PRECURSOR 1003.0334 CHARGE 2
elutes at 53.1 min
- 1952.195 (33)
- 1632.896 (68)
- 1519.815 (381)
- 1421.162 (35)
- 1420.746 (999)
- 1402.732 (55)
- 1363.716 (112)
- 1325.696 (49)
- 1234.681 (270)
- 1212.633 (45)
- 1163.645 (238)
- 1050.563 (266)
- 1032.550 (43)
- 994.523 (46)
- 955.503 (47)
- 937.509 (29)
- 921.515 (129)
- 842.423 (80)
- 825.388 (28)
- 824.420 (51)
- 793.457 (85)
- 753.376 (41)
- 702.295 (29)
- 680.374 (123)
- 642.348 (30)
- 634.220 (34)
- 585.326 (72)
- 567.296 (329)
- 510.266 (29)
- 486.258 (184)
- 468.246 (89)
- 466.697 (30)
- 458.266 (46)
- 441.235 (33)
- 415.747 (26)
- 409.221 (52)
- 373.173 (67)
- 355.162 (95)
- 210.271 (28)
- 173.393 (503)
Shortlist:
1. EATALVGEAIEQLLGTAYR: 0.99
Mods: none
Elemental formula: C88H145N23O30
Calculated monoisotopic mass: 2004.0528 Da
Mass error: -0.3 ppm
Backbone bonds with an ion: 13 of 18
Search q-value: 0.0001
Taxon: Ferrimicrobium acidiphilum
Precursor neutral mass: 2004.052 Da
Annotated peaks: y3 at 409.221, y4 at 510.266, y5 at 567.296, y6 at 680.374, y7 at 793.457, y8 at 921.515, y9 at 1050.563, y10 at 1163.645, y11 at 1234.681, y12 at 1363.716, y13 at 1420.746, y14 at 1519.815, y15 at 1632.896, b4 at 373.173, b5 at 486.258, b6 at 585.326, b7 at 642.348, b9 at 842.423, b10 at 955.503, b13 at 1325.696, y9-H2O at 1032.550, y13-H2O at 1402.732, b4-H2O at 355.162, b5-H2O at 468.246, b8-H2O at 753.376, b9-H2O at 824.420, b10-H2O at 937.509, precursor-NH3 2+ at 994.523

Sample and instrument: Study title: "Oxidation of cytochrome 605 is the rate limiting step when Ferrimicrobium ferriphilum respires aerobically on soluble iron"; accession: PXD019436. Organism: Ferrimicrobium acidiphilum DSM 19497. Conditions of this sample: run type: fraction series; strain: DSM 19497; material: cells; fraction: basic reverse phase fraction 04. Enzyme used for proteolysis: trypsin. Which instrument and fragmentation? Orbitrap Fusion and HCD.